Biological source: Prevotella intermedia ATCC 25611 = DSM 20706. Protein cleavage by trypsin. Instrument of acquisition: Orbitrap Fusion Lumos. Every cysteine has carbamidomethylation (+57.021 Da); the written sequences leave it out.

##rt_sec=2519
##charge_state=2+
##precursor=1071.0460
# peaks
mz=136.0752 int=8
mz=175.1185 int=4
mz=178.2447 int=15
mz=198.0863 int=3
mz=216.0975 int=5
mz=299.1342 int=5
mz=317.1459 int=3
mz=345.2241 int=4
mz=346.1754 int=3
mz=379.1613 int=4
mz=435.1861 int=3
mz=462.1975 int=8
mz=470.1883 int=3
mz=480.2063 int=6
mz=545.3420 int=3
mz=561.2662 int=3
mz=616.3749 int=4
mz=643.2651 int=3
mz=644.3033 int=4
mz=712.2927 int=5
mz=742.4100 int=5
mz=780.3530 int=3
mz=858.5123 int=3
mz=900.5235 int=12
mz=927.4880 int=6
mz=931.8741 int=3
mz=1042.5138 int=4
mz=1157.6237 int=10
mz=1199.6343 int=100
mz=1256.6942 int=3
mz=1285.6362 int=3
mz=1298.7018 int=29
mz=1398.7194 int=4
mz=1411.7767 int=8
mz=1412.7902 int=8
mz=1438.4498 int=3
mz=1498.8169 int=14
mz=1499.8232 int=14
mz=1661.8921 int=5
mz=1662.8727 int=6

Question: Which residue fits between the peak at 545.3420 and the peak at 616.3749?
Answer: A residue mass of 71.0371, that of alanine (A), matches the observed gap of 71.0329.

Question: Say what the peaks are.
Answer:
175.1185 y1 +R
345.2241 y2 +K[Acetyl]
545.3420 y4 +TV
616.3749 y5 +A
900.5235 y8 +NAV
1199.6343 y11 +PSD
1298.7018 y12 +V
1411.7767 y13 +I
1498.8169 y14 +S
1661.8921 y15 +Y
379.1613 b3 +YTN
480.2063 b4 +T
643.2651 b5 +Y
462.1975 b4-H2O
712.2927 b6-H2O
198.0863 int TN-H2O
216.0975 int TN
299.1342 int TNT-H2O
317.1459 int TNT
136.0752 imm(Y)
1412.7902 y13+i
1499.8232 y14+i

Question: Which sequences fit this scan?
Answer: YTNTYSIVPSDNAVATVK[Acetyl]R (0.90)